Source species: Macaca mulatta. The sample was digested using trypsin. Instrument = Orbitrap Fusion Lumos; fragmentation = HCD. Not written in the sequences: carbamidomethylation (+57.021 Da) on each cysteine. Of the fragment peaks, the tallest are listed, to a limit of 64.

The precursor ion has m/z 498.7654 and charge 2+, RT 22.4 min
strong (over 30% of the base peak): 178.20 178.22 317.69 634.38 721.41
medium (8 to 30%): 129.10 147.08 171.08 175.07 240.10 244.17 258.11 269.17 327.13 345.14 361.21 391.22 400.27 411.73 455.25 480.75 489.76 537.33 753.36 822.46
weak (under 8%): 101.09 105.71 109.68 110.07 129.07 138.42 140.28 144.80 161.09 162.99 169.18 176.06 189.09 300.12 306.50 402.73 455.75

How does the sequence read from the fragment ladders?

Precursor: m/z 498.7654; charge: 2+; neutral mass: 995.516 Da.

y series, C-terminal residue first, counted from water plus a proton (19.018):
y2 244.17: +225.15 = a gap that may be K + P (this step gives no order)
y3 400.27: +156.10 = R
y4 537.33: +137.06 = H
y5 634.38: +97.05 = P
y6 721.41: +87.03 = S
y7 822.46: +101.05 = T
What is left from the last y ion to MH+: 174.06 = tentatively S + S

From the N-terminus, the b series, with one proton (1.007) as its origin:
b2 175.07: +174.06 = tentatively S + S
b ion 753.36: +578.29 = an unread stretch
Step from the last b ion to MH+ less water: 225.15 = a gap that may be K + P (this step gives no order)

Together the steps give (174.06 Da)TSPHR(225.15 Da), with each open stretch written as its mass.

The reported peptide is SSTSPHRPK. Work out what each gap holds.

174.06 Da is SS, whose residues add up to 174.064.
225.15 Da is PK, whose residues add up to 225.148.
Calculated mass 995.515 Da; observed 995.516 Da.

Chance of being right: 99%
Assignments: y2 at 244.17, y3 at 400.27, y4 at 537.33, y4 2+ at 269.17, y5 at 634.38, y5 2+ at 317.69, y6 at 721.41, y6 2+ at 361.21, y7 at 822.46, y7 2+ at 411.73, y8 2+ at 455.25, b2 at 175.07, b7 at 753.36, y1-H2O at 129.10, y7-H2O 2+ at 402.73, b3-H2O at 258.11, b4-H2O at 345.14, a2 at 147.08, prec-H2O 2+ at 489.76, int. ST-CO at 161.09, int. ST-H2O at 171.08, int. ST at 189.09, int. PHR at 391.22, Imm-H at 110.07